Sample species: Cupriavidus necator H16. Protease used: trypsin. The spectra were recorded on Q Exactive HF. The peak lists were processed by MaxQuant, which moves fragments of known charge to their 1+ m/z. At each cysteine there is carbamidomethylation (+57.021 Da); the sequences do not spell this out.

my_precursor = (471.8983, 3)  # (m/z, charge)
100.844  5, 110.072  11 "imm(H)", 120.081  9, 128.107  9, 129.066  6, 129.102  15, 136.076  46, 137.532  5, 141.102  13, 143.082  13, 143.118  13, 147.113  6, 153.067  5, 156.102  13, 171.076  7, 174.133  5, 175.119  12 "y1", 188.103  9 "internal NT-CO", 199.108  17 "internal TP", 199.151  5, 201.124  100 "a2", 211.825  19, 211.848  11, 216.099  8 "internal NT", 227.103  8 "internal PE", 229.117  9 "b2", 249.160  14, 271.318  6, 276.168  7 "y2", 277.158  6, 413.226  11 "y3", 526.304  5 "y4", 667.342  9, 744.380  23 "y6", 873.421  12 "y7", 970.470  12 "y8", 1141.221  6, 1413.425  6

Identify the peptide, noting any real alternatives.
DINTPESMLHTR
Conf.: near certain
Alternatives: none

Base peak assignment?
m/z 201.124 corresponds to a2, i.e. the first 2 residues (DI), charge 1+, minus CO.

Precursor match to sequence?
Theoretical m/z 471.8979; mass error +0.9 ppm.